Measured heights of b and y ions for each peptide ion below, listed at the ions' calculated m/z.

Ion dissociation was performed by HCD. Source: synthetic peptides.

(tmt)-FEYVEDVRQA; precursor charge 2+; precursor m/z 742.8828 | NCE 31
473.283=100 "y4"
1012.482=56 "b6"
634.330=15 "b8^2"
506.281=11 "b2"
669.345=8 "b3"
768.413=8 "b4"
377.239=7 "b1"
897.456=6 "b5"
588.310=4 "y5"
698.359=4 "b9^2"
979.484=4 "y8"
1108.527=4 "y9"
218.114=3 "y2"
1111.551=3 "b7"
374.215=2 "y3"
816.421=2 "y7"
717.353=1 "y6"

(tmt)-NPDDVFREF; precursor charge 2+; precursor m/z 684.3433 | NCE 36
671.320=100 "b4"
697.367=60 "y5"
344.213=55 "b1"
1024.473=43 "y8"
770.388=41 "b5"
812.394=41 "y6"
556.293=25 "b3"
537.282=17 "b7^2"
917.457=13 "b6"
598.298=7 "y4"
166.086=6 "y1"
451.230=5 "y3"
927.421=5 "y7"
441.266=4 "b2"
601.804=4 "b8^2"

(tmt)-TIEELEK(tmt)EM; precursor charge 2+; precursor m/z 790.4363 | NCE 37
702.387=100 "b4"
331.218=74 "b1"
944.514=71 "b6"
573.345=64 "b3"
715.911=62 "b8^2"
636.359=60 "y3"
815.471=58 "b5"
651.389=42 "b7^2"
765.401=42 "y4"
878.485=41 "y5"
1136.571=41 "y7"
444.302=39 "b2"
1249.655=36 "y8"
1007.528=34 "y6"

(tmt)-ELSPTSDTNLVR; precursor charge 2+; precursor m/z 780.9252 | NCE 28
602.362=100 "y5"
359.213=78 "b1"
559.329=71 "b3"
175.119=52 "y1"
472.297=52 "b2"
959.488=50 "b7"
1002.521=34 "y9"
1089.553=23 "y10"
1202.638=17 "y11"
757.429=12 "b5"
1174.579=7 "b9"
1287.663=7 "b10"
274.187=6 "y2"
804.421=6 "y7"
1386.731=6 "b11"
844.461=5 "b6"
387.271=4 "y3"
1060.536=4 "b8"
501.314=3 "y4"
717.389=3 "y6"
905.469=3 "y8"
501.764=1 "y9^2"

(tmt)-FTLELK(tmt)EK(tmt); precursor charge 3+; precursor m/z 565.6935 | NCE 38
659.921=100 "y7^2"
488.334=77 "y4^2"
376.276=71 "y1"
720.413=49 "b4"
377.239=46 "b1"
505.318=44 "y2"
609.397=41 "y6^2"
552.855=30 "y5^2"
478.286=28 "b2"
591.370=24 "b3"
595.881=23 "b6^2"
833.497=18 "b5"
431.792=17 "y3^2"
862.576=11 "y3"
975.660=10 "y4"

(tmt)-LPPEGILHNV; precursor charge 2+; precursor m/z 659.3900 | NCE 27
600.851=100 "b9^2"
543.829=95 "b8^2"
949.592=72 "b7"
369.188=56 "y3"
343.254=51 "b1"
975.526=35 "y9"
836.508=31 "b6"
482.272=15 "y4"
666.402=10 "b4"
232.129=8 "y2"
723.424=8 "b5"
652.378=6 "y6"
488.267=5 "y9^2"
1086.651=5 "b8"
440.307=2 "b2"
595.356=2 "y5"
878.473=2 "y8"

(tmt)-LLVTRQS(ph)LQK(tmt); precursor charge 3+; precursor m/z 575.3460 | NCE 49
456.338=100 "b2"
343.254=94 "b1"
376.276=90 "y1"
555.407=53 "b3"
504.334=25 "y2"
406.781=17 "b5^2"
656.454=12 "b4"
617.418=8 "y3"

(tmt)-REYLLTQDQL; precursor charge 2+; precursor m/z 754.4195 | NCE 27
624.843=100 "b8^2"
688.872=45 "b9^2"
567.329=6 "b7^2"
904.545=5 "b5"
604.294=4 "y5"
791.461=4 "b4"
260.160=3 "y2"
375.187=3 "y3"
1248.679=3 "b8"
452.776=2 "b5^2"
503.246=2 "y4"
515.314=2 "b2"
678.377=2 "b3"
717.378=2 "y6"
1005.593=2 "b6"
1133.652=2 "b7"
386.271=1 "b1"

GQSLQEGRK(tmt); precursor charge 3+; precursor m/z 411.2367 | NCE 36
523.811=100 "y7^2"
376.276=41 "y1"
423.753=35 "y5^2"
480.295=26 "y6^2"
186.087=18 "b2"
295.203=18 "y3^2"
359.724=14 "y4^2"
273.119=3 "b3"
266.692=2 "y2^2"
846.500=2 "y5"

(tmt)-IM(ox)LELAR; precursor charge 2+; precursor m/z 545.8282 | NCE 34
175.119=100 "y1"
359.240=56 "y3"
343.254=36 "b1"
732.416=29 "b4"
845.500=13 "b5"
490.290=12 "b2"
916.538=10 "b6"
603.374=9 "b3"
601.367=8 "y5"
748.402=7 "y6"
246.156=5 "y2"
488.283=5 "y4"

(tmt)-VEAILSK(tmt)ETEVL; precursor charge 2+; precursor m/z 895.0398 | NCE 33
779.958=100 "b10^2"
829.492=90 "b11^2"
664.913=27 "b8^2"
329.239=22 "b1"
642.402=21 "b4"
458.281=20 "b2"
529.318=17 "b3"
715.437=17 "b9^2"
755.486=16 "b5"
600.392=12 "b7^2"
1034.593=12 "y7"
1147.677=12 "y8"
1331.798=8 "y10"
1460.841=7 "y11"
842.518=5 "b6"
947.561=5 "y6"
1260.761=5 "y9"
231.170=1 "y2"

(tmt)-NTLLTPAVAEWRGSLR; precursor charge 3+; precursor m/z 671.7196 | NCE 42
558.345=100 "b3"
175.119=97 "y1"
445.261=93 "b2"
671.429=82 "b4"
387.722=67 "y6^2"
344.213=38 "b1"
772.477=37 "b5"
432.257=34 "y4"
621.341=28 "y11^2"
671.865=10 "y12^2"
940.567=10 "b7"
1241.675=10 "y11"
774.437=7 "y6"
288.203=6 "y2"
375.235=6 "y3"
588.358=5 "y5"
784.949=5 "y14^2"
537.296=4 "y9^2"
835.473=4 "y15^2"
974.517=4 "y8"
1342.723=4 "y12"
294.682=3 "y5^2"
487.762=3 "y8^2"
863.478=3 "b14^2"
920.020=3 "b15^2"
572.815=2 "y10^2"
791.451=2 "b12^2"
1073.585=2 "y9"
1239.715=2 "b10"

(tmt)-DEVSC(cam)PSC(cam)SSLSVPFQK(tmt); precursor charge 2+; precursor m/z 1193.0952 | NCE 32
748.456=100 "y4"
474.240=25 "b2"
820.371=24 "b5"
573.308=19 "b3"
376.276=18 "y1"
660.340=15 "b4"
504.334=13 "y2"
1538.666=12 "b12"
345.197=11 "b1"
934.556=10 "y6"
847.524=8 "y5"
1338.550=7 "b10"
1565.819=7 "y12"
1451.634=6 "b11"
1637.735=6 "b13"
1004.456=5 "b7"
651.403=4 "y3"
1164.486=4 "b8"
1251.518=4 "b9"
1047.640=3 "y7"
1134.672=3 "y8"
1221.704=3 "y9"
1381.735=2 "y10"
1468.767=1 "y11"
1725.850=1 "y13"
1812.882=1 "y14"